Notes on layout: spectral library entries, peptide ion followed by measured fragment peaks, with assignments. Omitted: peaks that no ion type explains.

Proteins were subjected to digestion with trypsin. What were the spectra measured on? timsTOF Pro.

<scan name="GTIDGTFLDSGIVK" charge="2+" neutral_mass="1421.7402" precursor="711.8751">
<mz>246.180 254.149 387.185 416.284 426.199 503.315 545.253 618.342 632.841 731.426 878.495 979.541 1018.557 1036.565 1133.576 1151.592</mz>
<intensity>35 105 62 80 46 284 47 472 75 694 709 158 67 757 223 999</intensity>
<ion>"y2" "b3-H2O" "b4" "y4" "b5-H2O" "y5" "b6" "y6" "y12^2" "y7" "y8" "y9" "y10-H2O" "y10" "y11-H2O" "y11"</ion>
</scan>
Confidence in the match: 0.99